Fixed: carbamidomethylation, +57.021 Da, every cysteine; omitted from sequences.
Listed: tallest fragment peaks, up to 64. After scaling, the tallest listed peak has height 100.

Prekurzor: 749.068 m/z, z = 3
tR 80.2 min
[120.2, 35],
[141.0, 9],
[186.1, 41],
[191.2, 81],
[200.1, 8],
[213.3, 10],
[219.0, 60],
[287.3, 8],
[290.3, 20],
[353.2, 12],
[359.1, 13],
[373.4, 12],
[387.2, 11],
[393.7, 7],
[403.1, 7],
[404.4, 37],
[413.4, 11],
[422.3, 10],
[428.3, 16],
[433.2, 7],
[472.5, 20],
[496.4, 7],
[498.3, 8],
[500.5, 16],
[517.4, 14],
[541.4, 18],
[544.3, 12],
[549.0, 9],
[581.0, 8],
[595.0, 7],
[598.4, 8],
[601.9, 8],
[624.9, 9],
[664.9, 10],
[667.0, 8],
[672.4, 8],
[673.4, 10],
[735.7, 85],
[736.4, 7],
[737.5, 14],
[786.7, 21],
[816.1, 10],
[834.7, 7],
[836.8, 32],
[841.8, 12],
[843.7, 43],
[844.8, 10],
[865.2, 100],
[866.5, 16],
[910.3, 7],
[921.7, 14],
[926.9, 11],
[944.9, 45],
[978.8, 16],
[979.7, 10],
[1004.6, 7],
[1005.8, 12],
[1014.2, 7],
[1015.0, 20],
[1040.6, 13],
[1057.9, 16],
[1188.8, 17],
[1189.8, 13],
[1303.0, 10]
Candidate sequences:
1. AFANIGSDPALMLTGPVDVTKK - confident, 99%
Modified residues: none
Elemental formula: C100H165N25O31S
Monoisotopic mass: 2244.1824 Da
Cleavages seen: 9 of 21
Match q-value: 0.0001
Neutral mass: 2244.182 Da
Residues the ladder does not order: A1-F2, S7-D8, P9-L13, P16-K22
Fragment annotation: imm F 120.2 | a2 191.2 | b3 290.3 | b4 404.4 | b5-NH3 500.5 | b5 517.4 | y14^2 735.7 | y7 786.7 | y16^2 836.8 | y8 843.7 | y8 13C 844.8 | y17^2 865.2 | y18^2 921.7 | b19-H2O^2 or y9-H2O 926.9 | y9 944.9 | y19^2 978.8 | y20^2 1014.2 | y10 or b11 1057.9 | y11 or b12 1188.8

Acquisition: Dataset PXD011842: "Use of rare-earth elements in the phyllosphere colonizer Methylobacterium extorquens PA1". The material is from Methylorubrum extorquens PA1. Experimental condition: strain: PA1; material: bacterial cells. Proteolysis: trypsin. Fragment spectra were generated by HCD and measured on Orbitrap Fusion. Low-resolution MS/MS; allow 0.5 m/z on fragment masses.